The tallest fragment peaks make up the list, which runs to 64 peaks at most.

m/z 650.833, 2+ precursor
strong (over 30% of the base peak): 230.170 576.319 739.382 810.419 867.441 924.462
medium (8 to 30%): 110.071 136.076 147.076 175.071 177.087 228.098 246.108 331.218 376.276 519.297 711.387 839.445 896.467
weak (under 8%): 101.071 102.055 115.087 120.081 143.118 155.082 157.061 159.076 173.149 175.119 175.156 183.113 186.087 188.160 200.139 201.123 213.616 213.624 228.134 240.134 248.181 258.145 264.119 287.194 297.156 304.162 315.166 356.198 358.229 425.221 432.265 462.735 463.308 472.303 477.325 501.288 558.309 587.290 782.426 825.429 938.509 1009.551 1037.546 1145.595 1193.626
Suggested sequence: [TMT6plex]-TTSGYAGGLSSA (prob. 99%)
Mods: a TMT 6/10/11-plex tag on the N-terminus
Matched intensity: 82%
Bond coverage: 10 of 11
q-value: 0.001
Observed mass: 1299.651 Da
Specificity: one end was not made by the enzyme
Order not shown by the fragments: S11-A12
Marked peaks:
* 136.076 = immonium Y
* 147.076 = internal SS-CO
* 157.061 = internal SS-H2O
* 159.076 = y2-H2O
* 175.071 = internal SS
* 177.087 = y2
* 183.113 = internal LS-H2O
* 186.087 = internal AGG
* 201.123 = internal LS
* 228.134 = internal GGL
* 230.170 = intact tag
* 240.134 = internal GLS-H2O
* 246.108 = y3-H2O
* 258.145 = internal GLS
* 264.119 = y3
* 315.166 = internal GGLS
* 331.218 = b1
* 432.265 = b2
* 501.288 = b3-H2O
* 519.297 = b3
* 558.309 = b4-H2O
* 576.319 = b4
* 711.387 = a5
* 739.382 = b5
* 782.426 = a6
* 810.419 = b6
* 839.445 = a7
* 867.441 = b7
* 896.467 = a8
* 924.462 = b8
* 1009.551 = a9
* 1037.546 = b9

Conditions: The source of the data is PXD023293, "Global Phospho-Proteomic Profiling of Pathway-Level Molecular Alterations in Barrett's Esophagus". The sample was taken from Homo sapiens. Sample conditions: material: esophageal biopsy; multiplexed: Barrett's esophagus, paired adjacent normal and non-Barrett's control biopsies. The proteins underwent trypsin digestion. The instrument in this experiment was Q Exactive HF-X. Charge deconvolution was applied to those fragments whose charge was readable.